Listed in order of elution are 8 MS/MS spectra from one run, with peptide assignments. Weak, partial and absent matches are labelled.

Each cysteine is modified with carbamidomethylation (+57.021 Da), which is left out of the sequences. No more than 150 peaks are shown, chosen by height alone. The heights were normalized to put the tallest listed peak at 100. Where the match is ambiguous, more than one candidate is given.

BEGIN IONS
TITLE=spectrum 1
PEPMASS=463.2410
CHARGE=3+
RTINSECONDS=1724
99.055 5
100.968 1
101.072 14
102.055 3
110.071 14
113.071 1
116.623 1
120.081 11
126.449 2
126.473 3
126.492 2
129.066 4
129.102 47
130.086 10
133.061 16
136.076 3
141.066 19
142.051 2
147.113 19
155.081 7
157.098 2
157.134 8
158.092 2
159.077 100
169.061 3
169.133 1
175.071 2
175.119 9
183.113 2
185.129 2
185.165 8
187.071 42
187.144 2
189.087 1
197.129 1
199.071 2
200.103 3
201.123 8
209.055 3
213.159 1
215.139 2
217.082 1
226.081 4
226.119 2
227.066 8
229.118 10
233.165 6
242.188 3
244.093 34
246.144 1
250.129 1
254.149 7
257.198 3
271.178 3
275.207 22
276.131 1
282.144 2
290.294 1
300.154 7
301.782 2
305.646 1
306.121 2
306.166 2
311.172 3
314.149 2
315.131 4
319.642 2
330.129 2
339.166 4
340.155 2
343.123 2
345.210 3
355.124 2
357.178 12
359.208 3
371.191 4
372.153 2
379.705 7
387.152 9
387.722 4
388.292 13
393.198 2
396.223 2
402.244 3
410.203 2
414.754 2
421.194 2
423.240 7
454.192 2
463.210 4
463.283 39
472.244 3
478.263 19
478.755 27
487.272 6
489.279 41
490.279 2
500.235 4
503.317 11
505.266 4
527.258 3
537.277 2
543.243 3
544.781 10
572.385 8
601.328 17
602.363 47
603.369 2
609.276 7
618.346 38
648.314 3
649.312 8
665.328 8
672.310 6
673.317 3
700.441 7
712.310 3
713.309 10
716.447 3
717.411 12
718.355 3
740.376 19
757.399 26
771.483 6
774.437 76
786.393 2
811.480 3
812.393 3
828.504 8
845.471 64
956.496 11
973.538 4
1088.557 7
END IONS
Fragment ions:
* 147.113 = y1
* 275.207 = y2
* 388.292 = y3
* 503.317 = y4
* 618.346 = y5
* 717.411 = y6
* 359.208 = y6++
* 774.437 = y7
* 387.722 = y7++
* 845.471 = y8
* 423.240 = y8++
* 973.538 = y9
* 487.272 = y9++
* 1088.557 = y10
* 544.781 = y10++
* 601.328 = y11++
* 187.071 = b2
* 300.154 = b3
* 543.243 = b5
* 129.102 = y1-H2O
* 130.086 = y1-NH3
* 257.198 = y2-H2O
* 757.399 = y7-NH3
* 956.496 = y9-NH3
* 478.263 = y9-H2O++
* 478.755 = y9-NH3++
* 169.061 = b2-H2O
* 282.144 = b3-H2O
* 159.077 = a2
* 129.066 = int. AG
* 157.098 = int. GV
* 157.134 = int. AL-CO
* 185.129 = int. AL
* 200.103 = int. QA
* 201.123 = int. LD-CO
* 229.118 = int. LD
* 242.188 = int. IK
* 244.093 = int. DQ
* 315.131 = int. DQA
* 330.129 = int. VDD
* 357.178 = int. LDQ
* 372.153 = int. DQAG
* 387.152 = int. GVDD
* 472.244 = int. DDIK
* 101.072 = imm. Q
Top hit: DALDQAGVDDIKK, confident
Probably mixed in: HKYNEILSNLR/3 at m/z 462.92, with y1 175.119, y3 402.244, y4 489.279, y5 602.363, b5 672.310

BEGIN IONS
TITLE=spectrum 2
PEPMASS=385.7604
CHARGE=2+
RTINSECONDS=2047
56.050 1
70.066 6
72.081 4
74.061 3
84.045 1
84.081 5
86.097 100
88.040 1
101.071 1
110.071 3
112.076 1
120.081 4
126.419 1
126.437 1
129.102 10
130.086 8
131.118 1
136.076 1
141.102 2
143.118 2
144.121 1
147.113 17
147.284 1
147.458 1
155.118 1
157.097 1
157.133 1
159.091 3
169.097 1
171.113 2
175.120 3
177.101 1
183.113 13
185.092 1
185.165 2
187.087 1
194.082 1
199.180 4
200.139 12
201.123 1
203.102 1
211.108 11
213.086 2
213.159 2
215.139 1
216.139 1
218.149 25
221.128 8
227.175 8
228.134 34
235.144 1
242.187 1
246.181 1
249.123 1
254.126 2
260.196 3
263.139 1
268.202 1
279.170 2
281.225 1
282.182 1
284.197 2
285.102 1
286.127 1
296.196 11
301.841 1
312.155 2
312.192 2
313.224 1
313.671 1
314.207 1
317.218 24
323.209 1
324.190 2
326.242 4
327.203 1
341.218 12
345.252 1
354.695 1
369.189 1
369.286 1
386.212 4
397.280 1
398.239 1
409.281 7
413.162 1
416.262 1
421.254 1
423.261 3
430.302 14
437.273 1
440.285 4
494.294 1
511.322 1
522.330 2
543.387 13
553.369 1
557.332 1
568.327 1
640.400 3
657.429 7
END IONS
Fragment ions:
* 147.113 = y1
* 218.149 = y2
* 317.218 = y3
* 430.302 = y4
* 543.387 = y5
* 657.429 = y6
* 228.134 = b2
* 341.218 = b3
* 553.369 = b5
* 129.102 = y1-H2O
* 130.086 = y1-NH3
* 201.123 = y2-NH3
* 640.400 = y6-NH3
* 211.108 = b2-NH3
* 323.209 = b3-H2O
* 324.190 = b3-NH3
* 437.273 = b4-NH3
* 200.139 = a2
* 313.224 = a3
* 143.118 = int. VA-CO
* 171.113 = int. VA
* 185.165 = int. IV-CO
* 199.180 = int. II-CO
* 213.159 = int. IV
* 227.175 = int. II
* 284.197 = int. IVA
* 326.242 = int. IIV
* 397.280 = int. IIVA
* 440.285 = int. NIIV
* 72.081 = imm. V
* 84.081 = imm. K-NH3
* 86.097 = imm. L/I
* 144.121 = int. VA-CO M+1
Top hit: LNIIVAK, likely; or LNILVAK, unlikely

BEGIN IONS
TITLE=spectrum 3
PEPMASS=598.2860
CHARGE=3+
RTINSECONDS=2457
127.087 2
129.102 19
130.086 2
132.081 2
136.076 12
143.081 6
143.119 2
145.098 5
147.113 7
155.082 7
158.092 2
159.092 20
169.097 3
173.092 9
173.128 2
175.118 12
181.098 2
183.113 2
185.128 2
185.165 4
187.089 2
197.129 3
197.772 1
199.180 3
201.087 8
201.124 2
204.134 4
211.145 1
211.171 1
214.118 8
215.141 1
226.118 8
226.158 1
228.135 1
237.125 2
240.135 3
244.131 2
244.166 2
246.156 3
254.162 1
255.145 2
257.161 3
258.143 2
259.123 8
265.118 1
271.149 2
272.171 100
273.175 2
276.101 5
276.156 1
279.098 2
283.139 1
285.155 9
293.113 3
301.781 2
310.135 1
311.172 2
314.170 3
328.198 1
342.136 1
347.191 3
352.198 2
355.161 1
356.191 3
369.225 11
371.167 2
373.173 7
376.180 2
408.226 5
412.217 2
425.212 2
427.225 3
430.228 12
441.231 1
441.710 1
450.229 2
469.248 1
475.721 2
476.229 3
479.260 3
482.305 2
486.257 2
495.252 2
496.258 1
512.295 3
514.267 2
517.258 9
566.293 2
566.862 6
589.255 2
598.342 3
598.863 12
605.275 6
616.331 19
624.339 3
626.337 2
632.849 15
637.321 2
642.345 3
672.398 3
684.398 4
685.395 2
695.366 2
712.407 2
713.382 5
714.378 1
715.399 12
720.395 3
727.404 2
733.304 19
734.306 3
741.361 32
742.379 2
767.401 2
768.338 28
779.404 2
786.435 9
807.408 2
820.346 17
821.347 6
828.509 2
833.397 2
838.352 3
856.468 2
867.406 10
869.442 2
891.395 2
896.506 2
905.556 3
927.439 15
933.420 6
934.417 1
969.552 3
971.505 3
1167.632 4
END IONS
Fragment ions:
* 175.118 = y1
* 272.171 = y2
* 589.255 = y5
* 733.304 = y7
* 820.346 = y8
* 933.420 = y9
* 173.092 = b2
* 244.131 = b3
* 373.173 = b4
* 486.257 = b5
* 642.345 = b7
* 713.382 = b8
* 158.092 = y1-NH3
* 254.162 = y2-H2O
* 255.145 = y2-NH3
* 155.082 = b2-H2O
* 226.118 = b3-H2O
* 355.161 = b4-H2O
* 624.339 = b7-H2O
* 695.366 = b8-H2O
* 145.098 = a2
* 228.135 = int. VGA
* 240.135 = int. LSG-H2O
* 258.143 = int. LSG
* 276.101 = int. GAM[+15.9949]
* 314.170 = int. AEI
* 273.175 = y2 M+1
* 734.306 = y7 M+1
* 821.347 = y8 M+1
* 934.417 = y9 M+1
Top hit: ATAEIVGAM[+15.9949]LSGSSDDPR, confident

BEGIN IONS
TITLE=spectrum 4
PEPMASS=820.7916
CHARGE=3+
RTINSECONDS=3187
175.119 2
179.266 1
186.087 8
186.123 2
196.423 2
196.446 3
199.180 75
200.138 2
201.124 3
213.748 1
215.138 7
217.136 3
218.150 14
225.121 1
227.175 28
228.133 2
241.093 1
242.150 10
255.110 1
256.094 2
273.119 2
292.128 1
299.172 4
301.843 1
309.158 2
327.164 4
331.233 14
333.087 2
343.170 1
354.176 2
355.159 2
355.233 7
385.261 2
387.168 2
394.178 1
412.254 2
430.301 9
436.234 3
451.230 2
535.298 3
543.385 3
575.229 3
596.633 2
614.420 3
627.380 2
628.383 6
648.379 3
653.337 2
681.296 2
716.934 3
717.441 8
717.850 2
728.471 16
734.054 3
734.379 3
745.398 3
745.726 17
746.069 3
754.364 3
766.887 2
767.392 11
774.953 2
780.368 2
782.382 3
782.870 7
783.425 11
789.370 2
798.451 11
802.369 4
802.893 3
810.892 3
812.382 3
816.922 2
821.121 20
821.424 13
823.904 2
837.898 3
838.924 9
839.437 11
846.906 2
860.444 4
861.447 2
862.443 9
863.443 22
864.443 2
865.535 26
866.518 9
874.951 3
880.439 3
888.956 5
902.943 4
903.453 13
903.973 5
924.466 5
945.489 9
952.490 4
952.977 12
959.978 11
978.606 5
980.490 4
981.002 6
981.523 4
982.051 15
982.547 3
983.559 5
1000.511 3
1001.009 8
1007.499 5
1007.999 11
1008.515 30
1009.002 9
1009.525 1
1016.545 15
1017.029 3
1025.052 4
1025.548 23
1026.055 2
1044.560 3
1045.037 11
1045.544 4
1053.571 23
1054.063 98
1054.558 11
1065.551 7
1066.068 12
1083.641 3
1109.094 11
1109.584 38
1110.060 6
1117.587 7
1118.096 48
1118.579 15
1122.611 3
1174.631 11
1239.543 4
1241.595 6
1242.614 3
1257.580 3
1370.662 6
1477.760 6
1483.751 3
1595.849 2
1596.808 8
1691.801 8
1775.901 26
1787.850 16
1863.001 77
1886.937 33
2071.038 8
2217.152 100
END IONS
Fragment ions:
* 218.150 = y2
* 331.233 = y3
* 430.301 = y4
* 543.385 = y5
* 614.420 = y6
* 728.471 = y7
* 865.535 = y8
* 978.606 = y9
* 716.934 = y13++
* 1863.001 = y17
* 981.523 = y18++
* 1025.052 = y19++
* 1053.571 = y20++
* 1117.587 = y21++
* 745.398 = y21+++
* 227.175 = b2
* 355.233 = b3
* 412.254 = b4
* 1595.849 = b15
* 1065.551 = b20++
* 200.138 = y2-H2O
* 201.124 = y2-NH3
* 1016.545 = y19-NH3++
* 1044.560 = y20-H2O++
* 1045.037 = y20-NH3++
* 2217.152 = y21-NH3
* 1109.094 = y21-NH3++
* 767.392 = b8-NH3
* 1007.499 = b19-NH3++
* 199.180 = a2
* 255.110 = int. QGS-H2O
* 273.119 = int. QGS
* 299.172 = int. LQG
* 1007.999 = b19-NH3++ M+1
* 1045.544 = y20-NH3++ M+1
Top hit: LLQGSVGEEDRNLALHNALVIAK, confident

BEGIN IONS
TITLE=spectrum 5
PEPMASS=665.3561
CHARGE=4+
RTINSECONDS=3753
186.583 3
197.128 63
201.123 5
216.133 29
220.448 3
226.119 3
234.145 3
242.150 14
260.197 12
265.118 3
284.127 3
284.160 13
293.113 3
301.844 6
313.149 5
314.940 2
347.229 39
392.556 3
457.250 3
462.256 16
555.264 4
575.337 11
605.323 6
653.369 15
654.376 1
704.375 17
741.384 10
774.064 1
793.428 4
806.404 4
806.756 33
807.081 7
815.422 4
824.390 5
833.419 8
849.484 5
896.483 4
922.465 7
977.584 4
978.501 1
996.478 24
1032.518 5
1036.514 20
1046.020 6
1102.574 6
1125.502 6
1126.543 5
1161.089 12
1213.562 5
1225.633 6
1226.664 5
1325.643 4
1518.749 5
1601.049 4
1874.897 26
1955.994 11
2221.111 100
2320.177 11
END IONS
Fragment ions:
* 260.197 = y2
* 347.229 = y3
* 462.256 = y4
* 575.337 = y5
* 704.375 = y6
* 833.419 = y7
* 996.478 = y8
* 1325.643 = y11
* 2221.111 = y20
* 2320.177 = y21
* 774.064 = y21+++
* 242.150 = b3
* 815.422 = y7-H2O
* 1102.574 = y20-NH3++
* 197.128 = int. PV
* 201.123 = int. LS
* 216.133 = int. SK
* 265.118 = int. EY-CO
* 284.160 = int. PVS
* 293.113 = int. EY
Top hit: AGLPVSAAARPVKDLSEYEELDSKL, probable

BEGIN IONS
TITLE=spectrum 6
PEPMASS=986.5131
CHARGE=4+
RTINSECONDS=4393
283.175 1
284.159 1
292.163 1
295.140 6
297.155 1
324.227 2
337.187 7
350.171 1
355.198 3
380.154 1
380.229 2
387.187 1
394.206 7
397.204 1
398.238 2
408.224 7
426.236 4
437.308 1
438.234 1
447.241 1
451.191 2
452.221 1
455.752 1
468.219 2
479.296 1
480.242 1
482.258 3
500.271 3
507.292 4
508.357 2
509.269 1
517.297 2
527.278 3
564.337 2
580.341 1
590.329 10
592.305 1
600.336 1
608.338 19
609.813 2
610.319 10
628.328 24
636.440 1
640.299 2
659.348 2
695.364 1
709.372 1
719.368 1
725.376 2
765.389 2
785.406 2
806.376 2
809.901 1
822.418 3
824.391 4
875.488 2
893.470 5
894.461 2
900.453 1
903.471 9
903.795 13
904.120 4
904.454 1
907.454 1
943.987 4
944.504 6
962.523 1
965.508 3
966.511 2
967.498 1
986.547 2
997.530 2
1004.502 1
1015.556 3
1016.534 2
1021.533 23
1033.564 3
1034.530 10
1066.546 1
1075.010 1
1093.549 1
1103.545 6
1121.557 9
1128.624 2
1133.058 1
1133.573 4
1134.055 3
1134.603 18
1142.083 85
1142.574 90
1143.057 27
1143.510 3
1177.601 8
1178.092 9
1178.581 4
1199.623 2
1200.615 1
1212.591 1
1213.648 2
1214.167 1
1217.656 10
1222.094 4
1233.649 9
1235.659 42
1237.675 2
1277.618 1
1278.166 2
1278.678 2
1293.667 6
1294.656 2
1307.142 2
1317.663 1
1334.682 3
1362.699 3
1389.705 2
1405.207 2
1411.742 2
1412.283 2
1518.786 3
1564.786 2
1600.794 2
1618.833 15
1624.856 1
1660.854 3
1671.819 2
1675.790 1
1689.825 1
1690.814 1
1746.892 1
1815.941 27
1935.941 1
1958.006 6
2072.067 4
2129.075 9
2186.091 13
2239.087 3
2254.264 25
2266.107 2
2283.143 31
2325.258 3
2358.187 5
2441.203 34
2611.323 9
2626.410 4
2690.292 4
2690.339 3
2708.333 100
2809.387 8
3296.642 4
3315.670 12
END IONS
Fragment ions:
* 907.454 = y8
* 1362.699 = y13
* 1518.786 = y14
* 1815.941 = y17
* 943.987 = y18++
* 1958.006 = y19
* 2072.067 = y20
* 2129.075 = y21
* 2186.091 = y22
* 1093.549 = y22++
* 2283.143 = y23
* 1142.083 = y23++
* 1177.601 = y24++
* 785.406 = y24+++
* 2441.203 = y25
* 2611.323 = y27
* 2708.333 = y28
* 903.471 = y28+++
* 2809.387 = y29
* 1405.207 = y29++
* 3315.670 = y34
* 387.187 = b4
* 500.271 = b5
* 628.328 = b6
* 725.376 = b7
* 822.418 = b8
* 893.470 = b9
* 1021.533 = b10
* 1134.603 = b11
* 1235.659 = b12
* 1660.854 = b17
* 2266.107 = y23-NH3
* 1133.058 = y23-H2O++
* 1133.573 = y23-NH3++
* 1212.591 = y25-NH3++
* 2690.339 = y28-H2O
* 1600.794 = y33-H2O++
* 482.258 = b5-H2O
* 610.319 = b6-H2O
* 1004.502 = b10-NH3
* 1217.656 = b12-H2O
* 600.336 = a6
* 297.155 = int. PAQ
* 355.198 = int. PGLS
* 394.206 = int. QPPA
* 426.236 = int. PGLSA
* 468.219 = int. PGGNAA
* 507.292 = int. PPAQL
* 527.278 = int. PSTLQ
* 608.338 = int. PPAQLT
Top hit: TPSTLQPPAQLTPGLSAPGGNAAPAERPTSGLGLESFAQR, probable

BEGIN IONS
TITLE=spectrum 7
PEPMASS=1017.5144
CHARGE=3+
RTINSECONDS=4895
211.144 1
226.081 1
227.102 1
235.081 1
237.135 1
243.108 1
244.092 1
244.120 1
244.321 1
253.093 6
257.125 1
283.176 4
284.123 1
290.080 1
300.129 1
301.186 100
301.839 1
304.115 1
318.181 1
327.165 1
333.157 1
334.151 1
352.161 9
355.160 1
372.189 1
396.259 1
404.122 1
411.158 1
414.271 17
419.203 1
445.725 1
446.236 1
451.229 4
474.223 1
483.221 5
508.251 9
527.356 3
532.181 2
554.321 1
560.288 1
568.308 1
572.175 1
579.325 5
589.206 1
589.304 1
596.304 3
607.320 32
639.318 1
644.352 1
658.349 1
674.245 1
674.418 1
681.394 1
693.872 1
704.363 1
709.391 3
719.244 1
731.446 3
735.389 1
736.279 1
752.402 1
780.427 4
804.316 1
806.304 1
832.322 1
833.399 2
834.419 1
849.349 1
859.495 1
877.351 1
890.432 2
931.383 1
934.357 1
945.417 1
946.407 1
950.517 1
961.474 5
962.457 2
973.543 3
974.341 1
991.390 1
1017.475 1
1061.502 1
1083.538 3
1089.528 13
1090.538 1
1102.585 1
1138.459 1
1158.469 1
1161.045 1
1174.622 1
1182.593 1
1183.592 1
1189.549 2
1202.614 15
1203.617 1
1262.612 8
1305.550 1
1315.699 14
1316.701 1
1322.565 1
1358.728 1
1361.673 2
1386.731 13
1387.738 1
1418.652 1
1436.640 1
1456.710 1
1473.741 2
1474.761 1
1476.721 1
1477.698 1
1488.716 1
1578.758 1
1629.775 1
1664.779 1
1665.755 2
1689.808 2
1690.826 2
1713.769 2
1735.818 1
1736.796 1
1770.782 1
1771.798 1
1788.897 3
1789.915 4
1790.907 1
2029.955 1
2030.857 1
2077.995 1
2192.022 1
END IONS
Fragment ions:
* 301.186 = y3
* 414.271 = y4
* 527.356 = y5
* 674.418 = y6
* 731.446 = y7
* 859.495 = y8
* 973.543 = y9
* 1102.585 = y10
* 1262.612 = y11
* 1361.673 = y12
* 1476.721 = y13
* 1664.779 = y15
* 1735.818 = y16
* 253.093 = b2
* 352.161 = b3
* 451.229 = b4
* 508.251 = b5
* 607.320 = b6
* 704.363 = b7
* 890.432 = b9
* 445.725 = b9++
* 961.474 = b10
* 1089.528 = b11
* 1202.614 = b12
* 1315.699 = b13
* 658.349 = b13++
* 1386.731 = b14
* 693.872 = b14++
* 1788.897 = b18
* 2077.995 = b20
* 2192.022 = b21
* 283.176 = y3-H2O
* 396.259 = y4-H2O
* 235.081 = b2-H2O
* 334.151 = b3-H2O
* 589.304 = b6-H2O
* 579.325 = a6
* 1174.622 = a12
* 211.144 = int. IP
* 226.081 = int. EN-H2O
* 227.102 = int. PE
* 237.135 = int. HV
* 243.108 = int. NQ
* 244.092 = int. EN
* 257.125 = int. GAQ
* 284.123 = int. PEG
* 290.080 = int. CE
* 300.129 = int. NQG
* 304.115 = int. STD
* 318.181 = int. GFI
* 333.157 = int. QGF
* 355.160 = int. PEGA
* 404.122 = int. CEN
* 446.236 = int. QGFI
* 483.221 = int. PEGAQ
* 532.181 = int. CENQ
* 596.304 = int. PEGAQL
* 1090.538 = b11 M+1
* 1203.617 = b12 M+1
* 1316.701 = b13 M+1
* 1387.738 = b14 M+1
* 1789.915 = b18 M+1
* 1790.907 = b18 M+2
Top hit: DHVVGVPEGAQLLASTDVCENQGFIIPGK, confident

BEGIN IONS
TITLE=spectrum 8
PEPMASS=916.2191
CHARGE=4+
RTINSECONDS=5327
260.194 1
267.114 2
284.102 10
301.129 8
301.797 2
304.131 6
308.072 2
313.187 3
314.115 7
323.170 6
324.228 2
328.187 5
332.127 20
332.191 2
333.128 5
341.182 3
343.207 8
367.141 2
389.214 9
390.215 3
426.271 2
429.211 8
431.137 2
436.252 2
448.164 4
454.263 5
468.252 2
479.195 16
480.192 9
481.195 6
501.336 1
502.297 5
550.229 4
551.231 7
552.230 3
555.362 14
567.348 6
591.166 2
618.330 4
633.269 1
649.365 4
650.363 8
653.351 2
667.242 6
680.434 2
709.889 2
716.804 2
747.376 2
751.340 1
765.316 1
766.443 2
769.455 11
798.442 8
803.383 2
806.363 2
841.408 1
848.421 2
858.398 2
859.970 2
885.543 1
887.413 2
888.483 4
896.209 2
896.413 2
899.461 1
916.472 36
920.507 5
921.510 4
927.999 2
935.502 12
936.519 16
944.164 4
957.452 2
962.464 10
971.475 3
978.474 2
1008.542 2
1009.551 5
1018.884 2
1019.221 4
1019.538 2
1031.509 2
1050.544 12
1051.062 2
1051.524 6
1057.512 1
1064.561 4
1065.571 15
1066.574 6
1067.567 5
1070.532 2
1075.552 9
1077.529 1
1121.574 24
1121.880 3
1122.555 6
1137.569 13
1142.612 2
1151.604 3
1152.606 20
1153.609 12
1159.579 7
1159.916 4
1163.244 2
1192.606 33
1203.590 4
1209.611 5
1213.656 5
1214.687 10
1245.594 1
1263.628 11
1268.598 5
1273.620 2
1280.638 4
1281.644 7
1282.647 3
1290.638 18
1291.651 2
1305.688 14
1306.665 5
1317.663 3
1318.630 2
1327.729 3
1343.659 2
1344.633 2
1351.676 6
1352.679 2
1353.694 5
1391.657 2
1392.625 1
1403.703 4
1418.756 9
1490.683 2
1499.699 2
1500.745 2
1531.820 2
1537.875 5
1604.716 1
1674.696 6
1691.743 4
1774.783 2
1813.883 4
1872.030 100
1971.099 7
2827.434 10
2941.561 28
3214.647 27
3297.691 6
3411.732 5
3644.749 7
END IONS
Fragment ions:
* 555.362 = y5
* 798.442 = y7
* 935.502 = y8
* 468.252 = y8++
* 1050.544 = y9
* 1121.574 = y10
* 1192.606 = y11
* 1305.688 = y12
* 653.351 = y12++
* 1418.756 = y13
* 709.889 = y13++
* 766.443 = y14++
* 1872.030 = y18
* 936.519 = y18++
* 1971.099 = y19
* 2941.561 = y27
* 1018.884 = y28+++
* 3214.647 = y29
* 301.129 = b2
* 448.164 = b3
* 1691.743 = b13
* 1122.555 = b19++
* 1306.665 = b23++
* 1163.244 = b31+++
* 927.999 = y18-NH3++
* 1213.656 = y23-NH3++
* 284.102 = b2-NH3
* 431.137 = b3-NH3
* 591.166 = b4-NH3
* 716.804 = b11-NH3++
* 308.072 = int. M[+15.9949]C
* 341.182 = int. VPGS
* 454.263 = int. PGSVL
* 567.348 = int. PGSVLL
* 1019.221 = y28+++ M+1
Top hit: WNM[+15.9949]CILNDRETIEVPGSVLLLAADHNEPLGLR, probable

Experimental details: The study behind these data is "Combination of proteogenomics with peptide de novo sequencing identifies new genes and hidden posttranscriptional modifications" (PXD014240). This one is from Sordaria macrospora. Enzyme used for proteolysis: trypsin.